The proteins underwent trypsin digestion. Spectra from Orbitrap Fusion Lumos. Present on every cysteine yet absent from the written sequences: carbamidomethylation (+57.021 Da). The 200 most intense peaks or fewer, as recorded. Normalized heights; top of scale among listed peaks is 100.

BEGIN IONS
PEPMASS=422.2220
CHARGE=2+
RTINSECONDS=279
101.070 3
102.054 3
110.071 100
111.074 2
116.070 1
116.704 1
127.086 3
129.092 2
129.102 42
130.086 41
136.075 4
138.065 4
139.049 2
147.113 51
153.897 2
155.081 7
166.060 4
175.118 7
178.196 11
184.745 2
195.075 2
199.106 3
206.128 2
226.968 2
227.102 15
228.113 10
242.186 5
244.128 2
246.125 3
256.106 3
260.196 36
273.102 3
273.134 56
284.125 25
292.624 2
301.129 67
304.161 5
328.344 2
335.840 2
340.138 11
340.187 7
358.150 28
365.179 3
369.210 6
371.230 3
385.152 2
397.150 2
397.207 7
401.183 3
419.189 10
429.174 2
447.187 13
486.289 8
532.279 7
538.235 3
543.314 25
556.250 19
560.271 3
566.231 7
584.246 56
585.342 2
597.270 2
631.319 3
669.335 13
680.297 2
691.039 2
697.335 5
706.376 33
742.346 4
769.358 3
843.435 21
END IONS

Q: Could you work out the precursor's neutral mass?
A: Neutral mass = 2 × (m/z − 1.00728) = 842.429 Da.

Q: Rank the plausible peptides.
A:
- HYGPEIK	98%

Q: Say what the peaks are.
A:
| m/z | ion |
|---|---|
| 147.113 | y1 |
| 260.196 | y2 |
| 486.289 | y4 |
| 543.314 | y5 |
| 706.376 | y6 |
| 301.129 | b2 |
| 358.150 | b3 |
| 584.246 | b5 |
| 292.624 | b5(2+) |
| 697.335 | b6 |
| 129.102 | y1-H2O |
| 130.086 | y1-NH3 |
| 242.186 | y2-H2O |
| 371.230 | y3-H2O |
| 340.138 | b3-H2O |
| 566.231 | b5-H2O |
| 273.134 | a2 |
| 556.250 | a5 |
| 669.335 | a6 |
| 843.435 | precursor |
| 127.086 | internal GP-CO |
| 155.081 | internal GP |
| 199.106 | internal PE-CO |
| 227.102 | internal PE |
| 284.125 | internal GPE |
| 340.187 | internal PEI |
| 397.207 | internal GPEI |
| 447.187 | internal YGPE |
| 102.054 | imm E |
| 110.071 | imm H |
| 136.075 | imm Y |
| 111.074 | imm H M+1 |

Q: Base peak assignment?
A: What appears at m/z 110.071 is imm H, namely the immonium ion of histidine.

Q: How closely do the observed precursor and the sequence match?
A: Error in ppm: +0.9 (calculated m/z 422.2216).